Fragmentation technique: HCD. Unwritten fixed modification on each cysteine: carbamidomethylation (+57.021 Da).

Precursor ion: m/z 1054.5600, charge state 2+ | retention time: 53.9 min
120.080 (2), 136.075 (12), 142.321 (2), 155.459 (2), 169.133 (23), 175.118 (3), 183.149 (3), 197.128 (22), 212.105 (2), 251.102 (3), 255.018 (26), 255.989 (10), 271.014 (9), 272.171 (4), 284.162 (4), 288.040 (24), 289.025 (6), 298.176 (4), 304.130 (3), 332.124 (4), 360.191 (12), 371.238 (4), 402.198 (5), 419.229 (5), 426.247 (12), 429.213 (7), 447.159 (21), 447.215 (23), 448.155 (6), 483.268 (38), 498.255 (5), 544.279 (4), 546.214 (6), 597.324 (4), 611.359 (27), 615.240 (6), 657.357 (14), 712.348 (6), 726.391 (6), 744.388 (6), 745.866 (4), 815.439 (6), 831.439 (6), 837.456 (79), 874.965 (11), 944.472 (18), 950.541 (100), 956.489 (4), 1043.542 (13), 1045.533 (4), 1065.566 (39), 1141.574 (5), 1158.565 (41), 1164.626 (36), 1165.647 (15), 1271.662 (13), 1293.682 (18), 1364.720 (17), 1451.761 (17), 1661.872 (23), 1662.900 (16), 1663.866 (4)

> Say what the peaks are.
y(1) +R = 175.118 | y(2) +P = 272.171 | y(4) +PG = 426.247 | y(5) +G = 483.268 | y(6) +K = 611.359 | y(8) +PE = 837.456 | y(9) +L = 950.541 | y(10) +D = 1065.566 | y(11) +V = 1164.626 | y(12) +E = 1293.682 | y(13) +A = 1364.720 | y(14) +S = 1451.761 | y(14)^2 = 726.391 | y(16) +PL = 1661.872 | y(16)^2 = 831.439 | y(17)^2 +S = 874.965 | y(18)^2 +Y = 956.489 | b(2) +PV = 197.128 | b(3) +Y = 360.191 | b(4) +S = 447.215 | b(5) +P = 544.279 | b(6) +L = 657.357 | b(7) +S = 744.388 | b(8) +A = 815.439 | b(9) +E = 944.472 | b(10) +V = 1043.542 | b(11) +D = 1158.565 | b(12) +L = 1271.662 | b(4)-H2O = 429.213 | a(2) = 169.133 | a(4) = 419.229 | p-H2O^2 = 1045.533 | internal YS = 251.102 | internal SPL = 298.176 | internal PLSAE = 498.255 | internal PLSAEV = 597.324 | imm(Y) = 136.075

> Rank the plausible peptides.
PVYSPLSAEVDLPEKGPGPR
Estimated confidence: probable